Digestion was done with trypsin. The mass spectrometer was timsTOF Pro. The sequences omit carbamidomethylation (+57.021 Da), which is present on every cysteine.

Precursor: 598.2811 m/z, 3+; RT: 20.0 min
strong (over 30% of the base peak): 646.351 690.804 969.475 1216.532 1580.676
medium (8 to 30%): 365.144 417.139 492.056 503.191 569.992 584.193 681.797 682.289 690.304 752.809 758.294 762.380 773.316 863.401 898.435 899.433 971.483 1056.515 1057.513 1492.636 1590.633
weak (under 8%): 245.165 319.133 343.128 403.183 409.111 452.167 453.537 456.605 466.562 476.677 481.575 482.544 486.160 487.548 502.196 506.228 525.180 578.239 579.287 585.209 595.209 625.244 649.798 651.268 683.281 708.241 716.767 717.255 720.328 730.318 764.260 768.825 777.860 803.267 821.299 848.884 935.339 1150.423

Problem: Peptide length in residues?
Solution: It contains 16 residues.

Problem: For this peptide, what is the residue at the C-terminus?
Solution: Lysine, K.

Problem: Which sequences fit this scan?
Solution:
1. VISNYCSAHDNTGNLK [confident]

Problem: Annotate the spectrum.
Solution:
1580.676,y14
1216.532,y11
646.351,y6
969.475,y9
365.144,internal SNY
690.304,y12(2+)
899.433,y8 isotope
898.435,y8
681.797,b12(2+)
1056.515,y10
525.180,internal SNYC

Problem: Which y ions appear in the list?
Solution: y6, y8, y9, y10, y11, y12 and y14.

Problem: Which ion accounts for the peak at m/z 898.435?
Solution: Ion: y8. m/z: 898.435. Corresponds to the last 8 residues (HDNTGNLK), charge 1+.